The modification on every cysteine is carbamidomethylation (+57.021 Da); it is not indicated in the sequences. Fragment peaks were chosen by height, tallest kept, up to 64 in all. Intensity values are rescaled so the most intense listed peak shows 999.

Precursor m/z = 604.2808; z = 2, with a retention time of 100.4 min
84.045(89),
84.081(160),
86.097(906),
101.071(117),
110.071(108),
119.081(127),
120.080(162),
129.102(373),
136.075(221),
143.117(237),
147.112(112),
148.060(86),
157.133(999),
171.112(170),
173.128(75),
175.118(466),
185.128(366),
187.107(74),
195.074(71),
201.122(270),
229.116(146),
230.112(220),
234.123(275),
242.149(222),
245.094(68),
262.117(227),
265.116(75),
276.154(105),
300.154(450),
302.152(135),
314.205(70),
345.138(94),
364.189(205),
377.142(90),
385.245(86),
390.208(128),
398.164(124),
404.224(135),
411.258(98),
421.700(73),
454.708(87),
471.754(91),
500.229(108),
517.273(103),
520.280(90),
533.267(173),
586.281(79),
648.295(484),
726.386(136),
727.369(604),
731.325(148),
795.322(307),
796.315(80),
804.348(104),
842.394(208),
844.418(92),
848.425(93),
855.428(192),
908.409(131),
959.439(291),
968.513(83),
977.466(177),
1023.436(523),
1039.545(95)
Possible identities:
1. AIDLM(+15.99)DESAAR - secure
PTMs: oxidation on M5
Theoretical neutral mass: 1206.5551 Da
Precursor error: -6.6 ppm
Intensity explained: 51%
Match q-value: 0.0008
Precursor neutral mass: 1206.547 Da
What each peak is: E-H2O immonium (84.05); L/I immonium (86.10); a2 (157.13); y1 (175.12); b2 (185.13); int(ID-CO) (201.12); int(ID) (229.12); int(SAA) (230.11); b3 (300.15); y7 2+ (398.16); y4 (404.22); y8 2+ (454.71); y5 (533.27); y6 (648.30); y7-CH4SO (731.33); y7 (795.32); b7 (804.35); y8-CH4SO (844.42); y8 (908.41); y9-CH4SO (959.44); y9 (1023.44)

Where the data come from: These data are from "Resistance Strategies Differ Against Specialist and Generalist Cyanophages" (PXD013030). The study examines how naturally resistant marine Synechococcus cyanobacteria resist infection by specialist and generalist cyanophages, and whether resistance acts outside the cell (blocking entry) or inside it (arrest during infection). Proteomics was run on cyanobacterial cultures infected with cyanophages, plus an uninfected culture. Experimental condition: organism: Synechococcus; treatment: cyanophage infection. Proteolysis: trypsin. Mass spectrometer Q Exactive, fragmentation HCD.